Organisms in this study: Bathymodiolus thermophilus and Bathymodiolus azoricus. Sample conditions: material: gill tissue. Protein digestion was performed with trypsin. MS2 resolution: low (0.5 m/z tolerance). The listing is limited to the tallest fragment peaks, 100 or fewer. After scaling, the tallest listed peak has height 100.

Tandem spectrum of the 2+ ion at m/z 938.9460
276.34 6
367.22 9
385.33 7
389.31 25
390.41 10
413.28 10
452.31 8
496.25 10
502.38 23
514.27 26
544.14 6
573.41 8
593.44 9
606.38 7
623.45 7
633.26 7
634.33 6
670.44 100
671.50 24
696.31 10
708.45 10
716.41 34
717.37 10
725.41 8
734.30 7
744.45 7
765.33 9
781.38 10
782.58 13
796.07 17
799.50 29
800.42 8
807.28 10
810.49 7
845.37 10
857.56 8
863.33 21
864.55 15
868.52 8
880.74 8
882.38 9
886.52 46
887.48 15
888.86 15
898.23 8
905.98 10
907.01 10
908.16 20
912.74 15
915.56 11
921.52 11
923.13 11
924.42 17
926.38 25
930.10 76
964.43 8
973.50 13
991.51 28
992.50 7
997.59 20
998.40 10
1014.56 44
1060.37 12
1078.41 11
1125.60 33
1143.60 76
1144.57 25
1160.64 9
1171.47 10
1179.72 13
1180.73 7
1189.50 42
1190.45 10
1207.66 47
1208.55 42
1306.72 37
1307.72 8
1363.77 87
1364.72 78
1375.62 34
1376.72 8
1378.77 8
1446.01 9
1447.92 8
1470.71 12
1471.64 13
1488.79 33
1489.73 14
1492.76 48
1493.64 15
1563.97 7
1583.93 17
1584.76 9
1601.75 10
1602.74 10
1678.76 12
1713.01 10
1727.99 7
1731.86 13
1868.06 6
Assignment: TPDAEGYEQSEPALIEK
Certainty: very strong, 99%
Chemical formula: C81H125N19O32; Theoretical neutral mass: 1875.8738 Da; Error: +1.9 ppm; Share of listed intensity explained: 72%; Cleavages seen: 14 of 16
Peak identities: 276.34: y2 | 367.22: b4-H2O | 385.33: b4 | 389.31: y3 | 390.41: y3 isotope | 496.25: b5-H2O | 502.38: y4 | 514.27: b5 | 573.41: y5 | 670.44: y6 | 671.50: y6 isotope | 716.41: b7-H2O | 717.37: b7-H2O isotope | 734.30: b7 | 782.58: y14²⁺ or y7-NH3 | 799.50: y7 | 800.42: y7 isotope | 845.37: b8-H2O | 863.33: b8 | 868.52: y8-H2O | 886.52: y8 | 887.48: y8 isotope | 930.10: precursor-H2O²⁺ | 973.50: b9-H2O | 991.51: b9 | 992.50: b9 isotope | 997.59: y9-NH3 | 998.40: y9-NH3 isotope | 1014.56: y9 | 1078.41: b10 | 1143.60: y10 | 1144.57: y10 isotope | 1189.50: b11-H2O | 1190.45: b11-H2O isotope | 1207.66: b11 | 1208.55: b11 isotope | 1306.72: y11 | 1307.72: y11 isotope | 1363.77: y12 | 1364.72: y12 isotope | 1375.62: b13 | 1376.72: b13 isotope | 1470.71: b14-H2O | 1471.64: b14-NH3 | 1488.79: b14 | 1489.73: b14 isotope | 1492.76: y13 | 1493.64: y13 isotope | 1563.97: y14 | 1601.75: b15 | 1602.74: b15 isotope | 1678.76: y15